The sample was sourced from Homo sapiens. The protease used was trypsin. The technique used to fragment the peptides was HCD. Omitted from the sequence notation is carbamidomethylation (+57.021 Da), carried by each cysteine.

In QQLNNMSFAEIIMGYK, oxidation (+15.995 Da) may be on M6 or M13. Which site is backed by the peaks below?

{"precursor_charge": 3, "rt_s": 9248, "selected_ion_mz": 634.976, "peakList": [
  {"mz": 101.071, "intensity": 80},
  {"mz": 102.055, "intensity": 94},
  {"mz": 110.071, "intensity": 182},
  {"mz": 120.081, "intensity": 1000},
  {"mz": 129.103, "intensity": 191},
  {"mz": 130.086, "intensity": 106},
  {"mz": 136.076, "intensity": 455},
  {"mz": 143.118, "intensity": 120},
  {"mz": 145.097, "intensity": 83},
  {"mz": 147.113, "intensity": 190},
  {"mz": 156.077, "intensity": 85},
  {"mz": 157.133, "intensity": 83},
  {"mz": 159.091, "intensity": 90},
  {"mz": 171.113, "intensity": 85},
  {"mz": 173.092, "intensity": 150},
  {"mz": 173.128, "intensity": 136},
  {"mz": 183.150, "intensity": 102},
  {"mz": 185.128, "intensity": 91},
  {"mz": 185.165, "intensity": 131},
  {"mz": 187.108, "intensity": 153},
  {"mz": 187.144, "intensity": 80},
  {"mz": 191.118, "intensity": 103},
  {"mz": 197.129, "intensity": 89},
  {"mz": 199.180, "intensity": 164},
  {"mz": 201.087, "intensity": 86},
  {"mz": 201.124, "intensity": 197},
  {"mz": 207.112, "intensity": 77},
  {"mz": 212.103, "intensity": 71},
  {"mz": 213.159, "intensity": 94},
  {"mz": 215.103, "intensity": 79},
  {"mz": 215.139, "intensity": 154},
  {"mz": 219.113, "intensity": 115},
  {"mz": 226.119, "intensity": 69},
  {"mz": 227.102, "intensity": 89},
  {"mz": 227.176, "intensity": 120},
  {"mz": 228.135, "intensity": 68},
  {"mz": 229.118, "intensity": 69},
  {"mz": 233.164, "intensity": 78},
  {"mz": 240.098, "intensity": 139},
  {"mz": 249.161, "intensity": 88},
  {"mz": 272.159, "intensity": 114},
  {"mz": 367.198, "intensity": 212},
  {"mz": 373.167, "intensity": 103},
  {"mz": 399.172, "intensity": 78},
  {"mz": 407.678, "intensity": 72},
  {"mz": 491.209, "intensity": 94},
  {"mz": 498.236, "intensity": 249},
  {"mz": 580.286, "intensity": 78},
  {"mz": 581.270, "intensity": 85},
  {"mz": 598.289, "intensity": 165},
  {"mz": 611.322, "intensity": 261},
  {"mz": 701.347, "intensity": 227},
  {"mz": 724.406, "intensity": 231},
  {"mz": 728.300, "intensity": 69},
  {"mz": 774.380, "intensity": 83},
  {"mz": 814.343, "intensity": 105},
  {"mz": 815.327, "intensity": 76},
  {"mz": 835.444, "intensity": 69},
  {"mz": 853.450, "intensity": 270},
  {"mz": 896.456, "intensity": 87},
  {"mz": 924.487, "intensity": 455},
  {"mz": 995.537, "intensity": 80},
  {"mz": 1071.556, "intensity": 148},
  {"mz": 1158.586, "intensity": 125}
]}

Fits M6, not M13: y5 at 611.322, y7 at 853.450 and y8 at 924.487. The peptide is QQLNNM[Oxidation]SFAEIIMGYK, with the modification on M6.

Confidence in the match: almost certain
What each peak is: a1 (101.071) | immonium E (102.055) | immonium F (120.081) | y1-H2O (129.103) | y1-NH3 (130.086) | immonium Y (136.076) | y1 (147.113) | int. AE-CO (173.092) | int. FA-CO (191.118) | int. II-CO (199.180) | int. AE (201.087) | int. FA (219.113) | int. II (227.176) | int. LN (228.135) | b2-NH3 (240.098) | y3 (367.198) | y4 (498.236) | b5-H2O (580.286) | b5-NH3 (581.270) | b5 (598.289) | y5 (611.322) | y6 (724.406) | b6-NH3 (728.300) | y7-H2O (835.444) | y7 (853.450) | y8 (924.487) | y9 (1071.556) | y10 (1158.586)